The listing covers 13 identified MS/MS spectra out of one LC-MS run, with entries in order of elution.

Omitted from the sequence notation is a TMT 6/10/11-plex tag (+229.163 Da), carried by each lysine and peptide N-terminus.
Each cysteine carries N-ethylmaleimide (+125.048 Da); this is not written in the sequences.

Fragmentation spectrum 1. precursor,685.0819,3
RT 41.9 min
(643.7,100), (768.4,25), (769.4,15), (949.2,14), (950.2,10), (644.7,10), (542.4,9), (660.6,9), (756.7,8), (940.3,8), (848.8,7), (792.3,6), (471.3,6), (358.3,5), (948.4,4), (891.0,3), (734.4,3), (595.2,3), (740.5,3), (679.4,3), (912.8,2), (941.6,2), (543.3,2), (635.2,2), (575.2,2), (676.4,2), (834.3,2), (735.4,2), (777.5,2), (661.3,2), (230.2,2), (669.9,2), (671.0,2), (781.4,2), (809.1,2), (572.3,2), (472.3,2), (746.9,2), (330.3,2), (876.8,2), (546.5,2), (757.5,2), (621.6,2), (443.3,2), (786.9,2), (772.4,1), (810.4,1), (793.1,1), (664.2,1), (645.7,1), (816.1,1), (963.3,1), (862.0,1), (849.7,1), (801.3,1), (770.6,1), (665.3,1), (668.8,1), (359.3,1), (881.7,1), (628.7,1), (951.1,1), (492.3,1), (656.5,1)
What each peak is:
y6 734.4
y9^2+ +PPK 643.7
y11^2+ +PE 756.7
y13^2+ +IA 848.8
b1 +Q 358.3
b2 +I 471.3
b3 +A 542.4
b5 +PE 768.4
b8^2+ +PPK 660.6
b12^2+ 891.0
b13^2+ +V 940.3
a5 740.5
b1 M+1 359.3
b2 M+1 472.3
b3 M+1 543.3
y6 M+1 735.4
b5 M+1 769.4
ID: QIAPEPPKPYSLVR
Certainty: confident
Lower-ranked matches: none close

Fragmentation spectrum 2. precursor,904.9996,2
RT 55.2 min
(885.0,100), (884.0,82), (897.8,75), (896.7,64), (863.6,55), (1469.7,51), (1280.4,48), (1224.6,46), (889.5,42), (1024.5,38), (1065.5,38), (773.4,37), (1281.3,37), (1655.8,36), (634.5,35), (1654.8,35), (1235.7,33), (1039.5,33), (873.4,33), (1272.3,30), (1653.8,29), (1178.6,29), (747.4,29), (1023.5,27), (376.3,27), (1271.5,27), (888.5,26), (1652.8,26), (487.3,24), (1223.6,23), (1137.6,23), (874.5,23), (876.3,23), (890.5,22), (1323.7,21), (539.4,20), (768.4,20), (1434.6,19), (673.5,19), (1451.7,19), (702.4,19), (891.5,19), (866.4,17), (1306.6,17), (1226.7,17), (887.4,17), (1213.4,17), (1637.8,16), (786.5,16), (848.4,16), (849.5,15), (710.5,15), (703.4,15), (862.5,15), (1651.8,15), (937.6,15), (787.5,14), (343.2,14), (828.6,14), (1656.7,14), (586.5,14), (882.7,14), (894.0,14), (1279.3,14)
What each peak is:
y1 +K 376.3
y2 +Y 539.4
y3 +Y 702.4
y6 +SSF 1023.5
y8 +SI 1223.6
b2 +EQ 487.3
b3 +V 586.5
b4 +S 673.5
b5 +I 786.5
b6 +S 873.4
b5-18 768.4
b6 M+1 874.5
ID: EQVSISSFYYK
Certainty: fairly confident
Lower-ranked matches: none close

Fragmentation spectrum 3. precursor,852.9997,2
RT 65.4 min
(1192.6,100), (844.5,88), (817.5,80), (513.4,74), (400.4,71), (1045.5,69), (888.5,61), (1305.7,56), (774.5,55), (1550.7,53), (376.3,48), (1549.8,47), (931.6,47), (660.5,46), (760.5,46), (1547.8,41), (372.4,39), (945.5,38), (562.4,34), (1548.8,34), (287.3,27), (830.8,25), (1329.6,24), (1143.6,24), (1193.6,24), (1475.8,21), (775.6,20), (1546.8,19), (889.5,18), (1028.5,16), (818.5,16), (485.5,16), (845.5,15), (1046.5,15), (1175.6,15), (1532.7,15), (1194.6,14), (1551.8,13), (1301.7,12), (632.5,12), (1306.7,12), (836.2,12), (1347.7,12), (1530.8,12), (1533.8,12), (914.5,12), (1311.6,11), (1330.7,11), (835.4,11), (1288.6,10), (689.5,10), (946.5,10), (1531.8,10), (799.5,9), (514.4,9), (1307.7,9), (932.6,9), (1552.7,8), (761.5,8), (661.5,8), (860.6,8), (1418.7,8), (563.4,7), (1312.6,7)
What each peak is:
y1 +K 376.3
y2 +W 562.4
y4 +PT 760.5
y5 +G 817.5
y6 +N 931.6
y7 +N 1045.5
y8 +F 1192.6
y9 +I 1305.7
y10 +I 1418.7
b1 +G 287.3
b2 +I 400.4
b3 +I 513.4
b4 +F 660.5
b5 +N 774.5
b6 +N 888.5
b7 +G 945.5
b9 +PT 1143.6
b10 +W 1329.6
y5-18 799.5
y6-17 914.5
y7-17 1028.5
y8-17 1175.6
y9-17 1288.6
a2 372.4
a3 485.5
a4 632.5
a6 860.6
b3 M+1 514.4
y2 M+1 563.4
b4 M+1 661.5
y4 M+1 761.5
b5 M+1 775.6
y5 M+1 818.5
b6 M+1 889.5
y6 M+1 932.6
b7 M+1 946.5
y7 M+1 1046.5
y8 M+1 1193.6
y9 M+1 1306.7
b10 M+1 1330.7
ID: GIIFNNGPTWK
Certainty: confident
Lower-ranked matches: none close

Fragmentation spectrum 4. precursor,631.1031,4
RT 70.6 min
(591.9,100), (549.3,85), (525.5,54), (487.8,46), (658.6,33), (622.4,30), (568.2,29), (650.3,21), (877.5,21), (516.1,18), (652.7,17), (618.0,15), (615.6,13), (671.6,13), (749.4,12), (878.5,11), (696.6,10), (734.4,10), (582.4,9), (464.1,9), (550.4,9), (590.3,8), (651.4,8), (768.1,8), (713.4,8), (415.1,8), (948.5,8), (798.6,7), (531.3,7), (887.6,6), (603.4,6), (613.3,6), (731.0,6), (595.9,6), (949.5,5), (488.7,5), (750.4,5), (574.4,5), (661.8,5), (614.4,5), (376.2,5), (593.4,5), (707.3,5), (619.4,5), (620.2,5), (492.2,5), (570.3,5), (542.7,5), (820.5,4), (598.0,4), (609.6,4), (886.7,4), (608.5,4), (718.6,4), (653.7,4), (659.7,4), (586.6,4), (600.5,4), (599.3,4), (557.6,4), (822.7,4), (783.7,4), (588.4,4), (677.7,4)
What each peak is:
y4 492.2
y5 +G 549.3
y6 +T 650.3
y7 +V 749.4
y8 +A 820.5
y9 +G 877.5
y10 +A 948.5
b10^3+ 525.5
b12^3+ +AG 568.2
b13^3+ +A 591.9
b15^3+ +VT 658.6
b17^3+ +GG 696.6
b18^3+ +L 734.4
y5 M+1 550.4
y6 M+1 651.4
y7 M+1 750.4
y9 M+1 878.5
y10 M+1 949.5
ID: NKDAMSHFAIAGAVTGGLFR
Certainty: confident
Lower-ranked matches: none close

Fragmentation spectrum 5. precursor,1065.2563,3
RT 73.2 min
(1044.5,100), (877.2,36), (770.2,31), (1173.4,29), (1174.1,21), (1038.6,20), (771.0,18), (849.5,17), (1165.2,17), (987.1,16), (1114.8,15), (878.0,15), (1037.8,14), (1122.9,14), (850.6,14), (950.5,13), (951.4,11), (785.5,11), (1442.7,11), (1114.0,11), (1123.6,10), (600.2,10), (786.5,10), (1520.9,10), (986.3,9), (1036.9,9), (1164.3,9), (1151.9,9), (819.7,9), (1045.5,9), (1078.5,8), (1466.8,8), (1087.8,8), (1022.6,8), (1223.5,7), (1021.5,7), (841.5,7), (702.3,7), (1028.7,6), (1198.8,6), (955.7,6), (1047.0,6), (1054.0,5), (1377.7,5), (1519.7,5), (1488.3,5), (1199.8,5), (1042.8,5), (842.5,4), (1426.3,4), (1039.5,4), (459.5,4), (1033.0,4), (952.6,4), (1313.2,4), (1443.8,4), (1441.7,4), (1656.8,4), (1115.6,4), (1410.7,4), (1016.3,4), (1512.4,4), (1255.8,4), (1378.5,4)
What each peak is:
y5 849.5
y7 +AT 1021.5
y9 +TT 1223.5
y11 +FA 1441.7
y17^3+ 785.5
b6 841.5
b7 +K 1198.8
b7^2+ 600.2
b10^2+ +PQD 770.2
b11^2+ +V 819.7
b12^2+ +D 877.2
b14^2+ +FA 986.3
b15^2+ +T 1036.9
b18^2+ +TAT 1173.4
b10-18 1520.9
b18-18^2+ 1164.3
y6 or b13^2+ 950.5
b16-18^2+ or b16-17^2+ 1078.5
b17-18^2+ or b17-17^2+ 1114.0
b17^2+ or y8 1122.9
b6 M+1 842.5
b7 M+1 1199.8
ID: DLLNGVKPQDVDFATTATPTQM[Oxidation]K
Certainty: fairly confident
Lower-ranked matches: none close

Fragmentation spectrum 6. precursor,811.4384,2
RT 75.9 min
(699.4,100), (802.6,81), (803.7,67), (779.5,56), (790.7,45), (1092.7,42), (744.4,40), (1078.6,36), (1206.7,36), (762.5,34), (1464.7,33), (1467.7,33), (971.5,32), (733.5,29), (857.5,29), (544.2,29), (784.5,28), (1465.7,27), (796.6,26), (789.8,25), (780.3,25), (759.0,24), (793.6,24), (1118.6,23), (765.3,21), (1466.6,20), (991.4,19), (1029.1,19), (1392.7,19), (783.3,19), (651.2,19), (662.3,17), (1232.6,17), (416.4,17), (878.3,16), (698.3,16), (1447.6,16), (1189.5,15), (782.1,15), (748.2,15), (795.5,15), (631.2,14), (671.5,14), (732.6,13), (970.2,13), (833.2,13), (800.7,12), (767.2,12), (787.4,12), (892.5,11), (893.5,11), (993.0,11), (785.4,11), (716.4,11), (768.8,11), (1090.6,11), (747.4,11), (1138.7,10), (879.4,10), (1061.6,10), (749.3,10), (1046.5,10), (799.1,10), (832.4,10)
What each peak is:
y5 651.2
y6 +N 765.3
y7 +L 878.3
y8 +L 991.4
y9 +S 1078.6
y10 +Q 1206.7
b1 +W 416.4
b2 +Q 544.2
b3 +S 631.2
b4 +L 744.4
b5 +L 857.5
b6 +N 971.5
b7 +F 1118.6
b8 +N 1232.6
b10 +SQ 1447.6
y6-18 747.4
a4 716.4
a7 1090.6
p-18^2+ 802.6
y7 M+1 879.4
ID: WQSLLNFNSQR
Certainty: confident
Lower-ranked matches: none close

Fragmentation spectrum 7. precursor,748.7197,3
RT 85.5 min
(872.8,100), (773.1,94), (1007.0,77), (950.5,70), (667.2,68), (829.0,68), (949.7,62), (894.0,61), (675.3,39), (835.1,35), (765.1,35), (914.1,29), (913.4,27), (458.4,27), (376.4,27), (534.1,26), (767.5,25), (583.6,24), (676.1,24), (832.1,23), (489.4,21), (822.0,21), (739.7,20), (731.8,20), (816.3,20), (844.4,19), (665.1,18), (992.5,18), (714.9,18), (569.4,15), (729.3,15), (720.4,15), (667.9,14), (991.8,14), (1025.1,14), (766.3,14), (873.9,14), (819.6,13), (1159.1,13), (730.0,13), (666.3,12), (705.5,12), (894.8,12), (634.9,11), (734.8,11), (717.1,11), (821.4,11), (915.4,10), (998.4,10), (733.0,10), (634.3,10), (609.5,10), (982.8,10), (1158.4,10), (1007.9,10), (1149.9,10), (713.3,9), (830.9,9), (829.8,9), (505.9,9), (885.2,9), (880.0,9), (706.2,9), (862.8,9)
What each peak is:
y4 458.4
y12^2+ 714.9
b13^2+ 844.4
b14^2+ +V 894.0
b15^2+ +L 950.5
b16^2+ +L 1007.0
b6 or b12^2+ 816.3
ID: VVSAMVNCNDDQGVLLGR
Certainty: fairly confident
Lower-ranked matches: none close

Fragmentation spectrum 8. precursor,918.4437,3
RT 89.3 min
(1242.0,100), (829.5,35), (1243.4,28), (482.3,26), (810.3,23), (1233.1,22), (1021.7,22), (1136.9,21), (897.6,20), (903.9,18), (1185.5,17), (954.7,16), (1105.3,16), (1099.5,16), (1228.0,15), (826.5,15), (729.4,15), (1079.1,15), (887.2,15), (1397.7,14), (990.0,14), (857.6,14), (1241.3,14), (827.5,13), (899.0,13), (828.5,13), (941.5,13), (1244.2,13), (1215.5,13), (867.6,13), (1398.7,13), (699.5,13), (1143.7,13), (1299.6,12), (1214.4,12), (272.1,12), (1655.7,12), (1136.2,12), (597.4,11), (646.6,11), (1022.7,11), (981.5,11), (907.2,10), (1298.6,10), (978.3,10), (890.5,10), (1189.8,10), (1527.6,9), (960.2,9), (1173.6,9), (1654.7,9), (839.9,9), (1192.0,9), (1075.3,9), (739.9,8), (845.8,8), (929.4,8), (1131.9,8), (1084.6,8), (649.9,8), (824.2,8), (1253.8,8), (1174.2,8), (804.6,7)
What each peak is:
y2 +PR 272.1
y4 +PI 482.3
y5 +D 597.4
y9 1099.5
y14^2+ 907.2
y20^2+ 1192.0
b7 826.5
b8 +D 941.5
b10 +CE 1298.6
b10^2+ 649.9
b11 +V 1397.7
b11^2+ 699.5
b13 +EQ 1654.7
b15^2+ +WN 978.3
b16^2+ +S 1021.7
b17^2+ +D 1079.1
b20^2+ +DPI 1242.0
b11 M+1 1398.7
ID: AALAQAADCEVEQWNSDDPIPR
Certainty: fairly confident
Lower-ranked matches: none close

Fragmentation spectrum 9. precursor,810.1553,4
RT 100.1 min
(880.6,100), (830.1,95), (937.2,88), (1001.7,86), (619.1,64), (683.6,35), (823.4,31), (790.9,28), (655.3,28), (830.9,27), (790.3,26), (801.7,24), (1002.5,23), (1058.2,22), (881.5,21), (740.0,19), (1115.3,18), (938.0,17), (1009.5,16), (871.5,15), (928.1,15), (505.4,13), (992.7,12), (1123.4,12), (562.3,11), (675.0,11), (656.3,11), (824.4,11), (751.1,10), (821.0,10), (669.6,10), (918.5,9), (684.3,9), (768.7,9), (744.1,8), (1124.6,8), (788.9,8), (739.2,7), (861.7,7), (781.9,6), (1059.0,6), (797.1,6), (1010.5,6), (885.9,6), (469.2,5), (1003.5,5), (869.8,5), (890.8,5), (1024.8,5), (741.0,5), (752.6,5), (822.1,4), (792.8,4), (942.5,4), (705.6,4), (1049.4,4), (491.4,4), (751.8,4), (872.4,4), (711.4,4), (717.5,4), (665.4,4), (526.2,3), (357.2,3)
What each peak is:
y4 526.2
y13^2+ 751.1
y14^2+ +T 801.7
y15^2+ +G 830.1
y16^2+ +T 880.6
y17^2+ +I 937.2
y18^2+ +E 1001.7
y19^2+ +L 1058.2
y20^2+ +N 1115.3
b3 +FFM 655.3
b5 +PA 823.4
b6 +W 1009.5
b6^2+ 505.4
b7 +N 1123.4
b9^2+ +LE 683.6
b10^2+ +I 740.0
y15-18^2+ 821.0
y16-18^2+ 871.5
y17-18^2+ 928.1
b8^2+ or y17-18^3+ 619.1
b3 M+1 656.3
b5 M+1 824.4
b6 M+1 1010.5
b7 M+1 1124.6
ID: FFMPAWNLEITGTYAQTEMGHGTHLR
Certainty: confident
Lower-ranked matches: none close

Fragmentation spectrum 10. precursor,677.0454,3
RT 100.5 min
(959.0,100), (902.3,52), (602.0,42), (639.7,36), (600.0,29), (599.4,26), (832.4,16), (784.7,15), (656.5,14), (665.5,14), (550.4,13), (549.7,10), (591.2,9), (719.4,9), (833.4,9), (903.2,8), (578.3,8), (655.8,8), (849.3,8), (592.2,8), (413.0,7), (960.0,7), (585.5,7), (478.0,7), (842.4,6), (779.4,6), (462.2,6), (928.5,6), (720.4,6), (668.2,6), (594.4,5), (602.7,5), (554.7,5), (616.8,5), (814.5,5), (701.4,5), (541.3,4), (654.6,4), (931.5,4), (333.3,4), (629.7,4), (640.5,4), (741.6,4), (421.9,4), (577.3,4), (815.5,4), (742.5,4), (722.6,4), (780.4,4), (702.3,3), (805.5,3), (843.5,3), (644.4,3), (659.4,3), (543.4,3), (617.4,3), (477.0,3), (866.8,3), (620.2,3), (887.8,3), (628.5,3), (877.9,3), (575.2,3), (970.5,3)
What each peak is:
y3 +GTR 333.3
y4 +E 462.2
y5 +E 591.2
y6 +Q 719.4
y7 +L 832.4
y8 +V 931.5
y10^2+ +QQ 594.4
b6 842.4
b7 +Q 970.5
b8^2+ +Q 549.7
b9^2+ +V 599.4
b10^2+ +L 655.8
b12^2+ +QE 784.7
b13^2+ +E 849.3
y7 M+1 833.4
b6 M+1 843.5
ID: GLLDLTQQVLQEEGTR
Certainty: fairly confident
Lower-ranked matches: none close

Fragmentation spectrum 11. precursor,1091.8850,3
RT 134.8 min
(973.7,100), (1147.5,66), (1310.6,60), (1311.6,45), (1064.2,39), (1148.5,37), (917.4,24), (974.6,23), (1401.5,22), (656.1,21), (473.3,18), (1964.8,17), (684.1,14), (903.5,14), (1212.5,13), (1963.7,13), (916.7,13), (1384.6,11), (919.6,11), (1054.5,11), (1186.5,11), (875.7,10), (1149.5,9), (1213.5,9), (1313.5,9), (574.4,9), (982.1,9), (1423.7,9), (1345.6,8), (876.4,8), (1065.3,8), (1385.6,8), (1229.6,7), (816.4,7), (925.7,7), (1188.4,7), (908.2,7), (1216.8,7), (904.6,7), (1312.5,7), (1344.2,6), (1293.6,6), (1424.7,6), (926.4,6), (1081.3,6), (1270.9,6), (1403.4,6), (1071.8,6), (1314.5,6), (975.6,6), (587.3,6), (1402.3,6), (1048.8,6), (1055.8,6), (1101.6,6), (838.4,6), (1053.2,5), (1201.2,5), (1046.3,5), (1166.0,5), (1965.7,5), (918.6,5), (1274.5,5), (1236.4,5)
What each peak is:
y2 +PK 473.3
y3 +N 587.3
y5 +TQ 816.4
y6 +S 903.5
y8 +PF 1147.5
y8^2+ 574.4
y9 +Y 1310.6
y9^2+ 656.1
y10 +I 1423.7
b9 1212.5
b10 +T 1313.5
b11 +A 1384.6
b14^2+ +SDY 875.7
b16 +TI 1963.7
b17^2+ +Y 1064.2
b19^2+ +PF 1186.5
b20^2+ +S 1229.6
b22^2+ +TQ 1344.2
b23^2+ +N 1401.5
y9-17 1293.6
b15-18^2+ 916.7
b16-18^2+ 973.7
b21-18^2+ 1270.9
y6 M+1 904.6
y8 M+1 1148.5
b9 M+1 1213.5
y9 M+1 1311.6
b10 M+1 1314.5
b11 M+1 1385.6
y10 M+1 1424.7
b16 M+1 1964.8
ID: SLSTFMNAMTASDYTIYPFSTQNPK
Certainty: fairly confident
Lower-ranked matches: none close

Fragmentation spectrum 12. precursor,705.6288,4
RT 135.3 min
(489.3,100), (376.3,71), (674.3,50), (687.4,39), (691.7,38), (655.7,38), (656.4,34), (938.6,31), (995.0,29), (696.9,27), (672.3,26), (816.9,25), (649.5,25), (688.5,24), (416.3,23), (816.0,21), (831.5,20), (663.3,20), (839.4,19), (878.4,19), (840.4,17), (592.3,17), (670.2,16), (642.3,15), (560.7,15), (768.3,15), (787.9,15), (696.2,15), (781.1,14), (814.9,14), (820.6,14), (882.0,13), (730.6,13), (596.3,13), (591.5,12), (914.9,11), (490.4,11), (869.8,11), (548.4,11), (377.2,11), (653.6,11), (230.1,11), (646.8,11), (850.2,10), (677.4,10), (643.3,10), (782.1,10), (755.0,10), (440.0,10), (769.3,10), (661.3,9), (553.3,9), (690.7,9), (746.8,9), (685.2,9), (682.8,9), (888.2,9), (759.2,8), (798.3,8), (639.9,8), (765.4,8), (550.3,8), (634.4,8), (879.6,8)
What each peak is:
y1 +K 376.3
y3 +SE 592.3
y4 +A 663.3
y6 +PA 831.5
y12^2+ 814.9
y14^2+ +EA 914.9
b5 765.4
b6 +I 878.4
b13^2+ 882.0
b14^2+ +L 938.6
b15^2+ +I 995.0
y1 M+1 377.2
b6 M+1 879.6
ID: VYEGSILEADCDILIPAASEK
Certainty: confident
Lower-ranked matches: none close

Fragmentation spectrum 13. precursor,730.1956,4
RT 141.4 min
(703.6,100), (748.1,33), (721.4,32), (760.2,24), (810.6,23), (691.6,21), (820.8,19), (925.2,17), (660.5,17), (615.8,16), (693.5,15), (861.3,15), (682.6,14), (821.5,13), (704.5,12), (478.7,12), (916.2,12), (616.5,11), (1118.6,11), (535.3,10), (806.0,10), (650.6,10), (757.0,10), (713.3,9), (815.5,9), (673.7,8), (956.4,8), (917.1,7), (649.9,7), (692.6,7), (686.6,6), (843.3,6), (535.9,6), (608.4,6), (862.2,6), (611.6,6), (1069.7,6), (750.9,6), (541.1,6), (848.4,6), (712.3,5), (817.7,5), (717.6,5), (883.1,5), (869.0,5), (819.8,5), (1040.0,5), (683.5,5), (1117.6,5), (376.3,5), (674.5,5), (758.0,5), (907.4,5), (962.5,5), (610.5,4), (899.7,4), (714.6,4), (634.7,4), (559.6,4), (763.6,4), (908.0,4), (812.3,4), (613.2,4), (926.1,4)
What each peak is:
y10^2+ 703.6
y11^2+ +I 760.2
y12^2+ +T 810.6
y13^2+ +T 861.3
y14^2+ +Q 925.2
y20^3+ 821.5
b7 956.4
b8 +I 1069.7
b12^2+ 757.0
b13^2+ +P 806.0
y14-18^2+ 916.2
b11-18^2+ 691.6
b12-18^2+ 748.1
ID: LNVASELIQTTIPLELPQVKPR
Certainty: fairly confident
Lower-ranked matches: none close

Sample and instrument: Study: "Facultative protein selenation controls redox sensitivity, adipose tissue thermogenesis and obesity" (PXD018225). The sample comes from Mus musculus. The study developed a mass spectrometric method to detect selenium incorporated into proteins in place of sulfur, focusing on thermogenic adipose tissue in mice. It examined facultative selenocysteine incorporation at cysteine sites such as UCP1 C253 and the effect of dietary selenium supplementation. Proteins were proteolysed with trypsin. Setup: LTQ Orbitrap Velos, CID. Fragment masses are of low resolution, good to about 0.5 m/z.